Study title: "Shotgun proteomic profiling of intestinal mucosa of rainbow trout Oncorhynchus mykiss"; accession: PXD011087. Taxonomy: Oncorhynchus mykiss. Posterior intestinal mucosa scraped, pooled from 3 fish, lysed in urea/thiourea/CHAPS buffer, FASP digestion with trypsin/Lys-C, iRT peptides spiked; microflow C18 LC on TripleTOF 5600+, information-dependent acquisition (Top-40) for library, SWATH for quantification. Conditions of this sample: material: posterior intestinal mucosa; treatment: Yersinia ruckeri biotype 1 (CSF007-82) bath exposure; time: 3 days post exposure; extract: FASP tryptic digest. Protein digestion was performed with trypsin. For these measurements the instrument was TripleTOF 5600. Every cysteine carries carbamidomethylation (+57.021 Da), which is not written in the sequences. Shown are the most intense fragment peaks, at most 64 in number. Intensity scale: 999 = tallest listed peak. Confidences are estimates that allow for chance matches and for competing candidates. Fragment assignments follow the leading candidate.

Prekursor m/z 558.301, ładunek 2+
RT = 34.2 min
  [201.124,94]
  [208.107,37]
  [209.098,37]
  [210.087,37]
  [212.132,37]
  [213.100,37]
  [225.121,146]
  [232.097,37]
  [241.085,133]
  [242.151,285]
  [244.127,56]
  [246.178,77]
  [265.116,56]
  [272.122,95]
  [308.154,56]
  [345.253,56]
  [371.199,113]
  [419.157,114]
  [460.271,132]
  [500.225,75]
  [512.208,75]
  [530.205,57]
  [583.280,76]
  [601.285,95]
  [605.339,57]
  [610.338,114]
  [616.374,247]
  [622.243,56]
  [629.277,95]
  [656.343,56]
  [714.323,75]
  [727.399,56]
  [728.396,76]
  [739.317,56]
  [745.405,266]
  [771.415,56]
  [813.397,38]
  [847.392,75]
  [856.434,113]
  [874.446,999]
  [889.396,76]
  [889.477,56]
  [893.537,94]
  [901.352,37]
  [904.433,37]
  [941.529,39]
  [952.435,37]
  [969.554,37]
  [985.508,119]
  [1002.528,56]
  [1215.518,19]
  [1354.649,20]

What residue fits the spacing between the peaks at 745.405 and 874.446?
The peaks are 129.041 apart, matching glutamate (E) with residue mass 129.043.

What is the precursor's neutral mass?
The m/z less the proton mass (1.00728), all multiplied by 2, is 1114.587 Da.

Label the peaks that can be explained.
m/z 246.18: y2 +VK
m/z 345.25: y3 +V
m/z 460.27: y4 +D
m/z 616.37: y6 +GV
m/z 745.41: y7 +E
m/z 874.45: y8 +E
m/z 1002.53: y9 +Q
m/z 242.15: b2 +LQ
m/z 371.20: b3 +E
m/z 727.40: y7-H2O
m/z 728.40: y7-NH3
m/z 856.43: y8-H2O
m/z 225.12: b2-NH3

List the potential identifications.
- LQEEGVDVVK [confident]

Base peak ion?
The ion observed at m/z 874.446 is y8. It represents the last 8 residues (EEGVDVVK), charge 1+.

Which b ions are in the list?
b2 and b3.

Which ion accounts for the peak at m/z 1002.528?
m/z: 1002.528 | Ion: y9 | Description: the last 9 residues (QEEGVDVVK), charge 1+